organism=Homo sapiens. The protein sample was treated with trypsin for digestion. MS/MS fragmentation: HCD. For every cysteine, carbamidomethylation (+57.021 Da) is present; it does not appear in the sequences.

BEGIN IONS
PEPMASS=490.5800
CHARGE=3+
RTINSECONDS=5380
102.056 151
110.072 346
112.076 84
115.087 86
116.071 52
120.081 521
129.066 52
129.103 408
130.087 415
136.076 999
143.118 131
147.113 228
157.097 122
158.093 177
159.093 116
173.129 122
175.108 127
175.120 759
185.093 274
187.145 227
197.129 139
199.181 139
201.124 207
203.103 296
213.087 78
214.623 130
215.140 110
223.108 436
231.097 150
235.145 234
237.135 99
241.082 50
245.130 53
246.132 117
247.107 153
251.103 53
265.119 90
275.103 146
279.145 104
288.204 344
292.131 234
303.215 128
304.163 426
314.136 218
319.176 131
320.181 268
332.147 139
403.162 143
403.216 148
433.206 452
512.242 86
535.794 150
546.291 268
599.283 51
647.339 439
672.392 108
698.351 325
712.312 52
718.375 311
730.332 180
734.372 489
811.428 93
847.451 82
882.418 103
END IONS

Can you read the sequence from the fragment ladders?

The precursor ion at m/z 490.5800 carries charge 3+, so its neutral mass is 1468.718 Da.

In the y series, reading runs from the C-terminus and begins at water plus a proton (19.018):
y1 175.120: +156.102 = R
y2 304.163: +129.043 = E
y3 433.206: +129.043 = E
y4 546.291: +113.085 = L/I
y5 647.339: +101.048 = T
y6 734.372: +87.033 = S
y7 847.451: +113.079 = L/I
The last y ion falls 622.27 short of MH+, which corresponds to an open gap

The b series is read from the N-terminus and starts from a proton (1.007):
b2 203.103: +202.096 = perhaps A + M, or T + T (order unknown)
b3 332.147: +129.044 = E

Given the precursor mass, the b ion at 332.147 and the y ion at 847.451 break bonds that are 291.13 apart: perhaps Q + Y (order unknown)

What the steps support is [202.096 Da]E[291.13 Da]LSTLEER; they leave the rest open. I and L are not distinguished.

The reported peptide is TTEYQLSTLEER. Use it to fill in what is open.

202.096: TT, 202.095 by calculation
291.13: YQ, 291.122 by calculation
Peptide mass: 1468.705 Da (calculated).

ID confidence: 0.99
Peak identities:
  136.076 Imm-Y
  175.120 y1+
  734.372 y6+
  433.206 y3+
  647.339 y5+
  304.163 y2+
  203.103 b2+
  185.093 b2-H2O+
  546.291 y4+
  314.136 b3-H2O+
  158.093 y1-NH3+
  102.056 Imm-E
  332.147 b3+
  175.108 a2+
  847.451 y7+